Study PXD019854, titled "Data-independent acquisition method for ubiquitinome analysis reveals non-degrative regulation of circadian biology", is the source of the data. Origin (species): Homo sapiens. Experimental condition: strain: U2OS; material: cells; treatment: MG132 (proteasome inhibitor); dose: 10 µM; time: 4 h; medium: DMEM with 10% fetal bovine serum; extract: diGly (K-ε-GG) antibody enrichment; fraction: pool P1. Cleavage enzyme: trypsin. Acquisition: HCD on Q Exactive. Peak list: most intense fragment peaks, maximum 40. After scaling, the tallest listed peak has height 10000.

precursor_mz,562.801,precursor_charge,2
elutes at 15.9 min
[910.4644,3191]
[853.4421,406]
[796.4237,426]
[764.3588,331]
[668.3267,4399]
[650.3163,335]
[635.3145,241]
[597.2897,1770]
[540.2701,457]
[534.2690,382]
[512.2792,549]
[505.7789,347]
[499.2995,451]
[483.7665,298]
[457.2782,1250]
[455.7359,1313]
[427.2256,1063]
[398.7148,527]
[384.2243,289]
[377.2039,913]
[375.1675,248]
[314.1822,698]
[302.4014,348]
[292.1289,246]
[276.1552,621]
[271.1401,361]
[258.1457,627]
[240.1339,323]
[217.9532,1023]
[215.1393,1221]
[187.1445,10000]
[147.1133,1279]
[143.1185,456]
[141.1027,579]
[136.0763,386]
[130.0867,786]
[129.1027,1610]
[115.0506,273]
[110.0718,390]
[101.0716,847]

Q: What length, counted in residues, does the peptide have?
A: Residue count: 9.

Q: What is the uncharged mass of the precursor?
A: Neutral mass: 1123.587 Da; formula: (m/z − 1.00728) × 2.

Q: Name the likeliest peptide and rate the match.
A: TLK(+114.04)AGYTEK, 99%

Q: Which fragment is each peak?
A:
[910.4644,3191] y7
[853.4421,406] unknown
[796.4237,426] unknown
[764.3588,331] unknown
[668.3267,4399] y6
[650.3163,335] y6-H2O
[635.3145,241] unknown
[597.2897,1770] y5
[540.2701,457] y4
[534.2690,382] internal K(+114.04)AGY
[512.2792,549] y8 2+
[505.7789,347] unknown
[499.2995,451] unknown
[483.7665,298] unknown
[457.2782,1250] b3
[455.7359,1313] y7 2+
[427.2256,1063] unknown
[398.7148,527] unknown
[384.2243,289] unknown
[377.2039,913] y3
[375.1675,248] unknown
[314.1822,698] internal K(+114.04)A
[302.4014,348] unknown
[292.1289,246] internal AGY
[276.1552,621] y2
[271.1401,361] unknown
[258.1457,627] y2-H2O
[240.1339,323] unknown
[217.9532,1023] unknown
[215.1393,1221] b2
[187.1445,10000] a2
[147.1133,1279] y1
[143.1185,456] unknown
[141.1027,579] unknown
[136.0763,386] immonium Y
[130.0867,786] y1-NH3
[129.1027,1610] y1-H2O
[115.0506,273] unknown
[110.0718,390] unknown
[101.0716,847] unknown

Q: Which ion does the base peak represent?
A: Identity of m/z 187.1445: a2 - the first 2 residues (TL), charge 1+, minus CO.

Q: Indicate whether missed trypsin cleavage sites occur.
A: It has none.

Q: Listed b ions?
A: b2 and b3.

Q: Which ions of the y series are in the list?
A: y1, y2, y3, y4, y5, y6, y7 and y8.